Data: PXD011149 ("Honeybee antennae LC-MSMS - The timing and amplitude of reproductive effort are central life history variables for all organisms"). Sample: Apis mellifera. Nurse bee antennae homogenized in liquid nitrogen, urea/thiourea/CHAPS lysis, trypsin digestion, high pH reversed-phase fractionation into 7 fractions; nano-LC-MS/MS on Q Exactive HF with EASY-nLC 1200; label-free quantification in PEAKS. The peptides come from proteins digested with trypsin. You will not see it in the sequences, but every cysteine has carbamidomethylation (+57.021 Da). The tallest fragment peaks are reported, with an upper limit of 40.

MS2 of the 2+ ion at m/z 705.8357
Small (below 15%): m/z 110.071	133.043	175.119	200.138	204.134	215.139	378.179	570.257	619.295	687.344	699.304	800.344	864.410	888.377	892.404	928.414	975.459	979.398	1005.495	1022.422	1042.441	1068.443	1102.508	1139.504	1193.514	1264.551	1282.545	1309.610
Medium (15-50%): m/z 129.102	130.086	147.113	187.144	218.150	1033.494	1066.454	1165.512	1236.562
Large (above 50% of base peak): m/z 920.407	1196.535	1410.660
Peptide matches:
1) TLGPNQTGELCAK with a sodium ion in place of a proton (+21.982 Da) (unlocalised): 0.90
Measured neutral mass: 1409.657 Da
Labelled peaks: 129.102 [y1-H2O], 130.086 [y1-NH3], 133.043 [immonium C(cam)], 147.113 [y1], 187.144 [a2], 200.138 [y2-H2O], 215.139 [b2], 218.150 [y2], 378.179 [y3], 570.257 [y10^2], 699.304 [y6], 800.344 [y7], 892.404 [a9], 920.407 [b9], 928.414 [y8], 1005.495 [a10], 1033.494 [b10], 1042.441 [y9], 1139.504 [y10], 1193.514 [b11], 1196.535 [y11], 1236.562 [a12], 1264.551 [b12], 1309.610 [y12], 1410.660 [parent]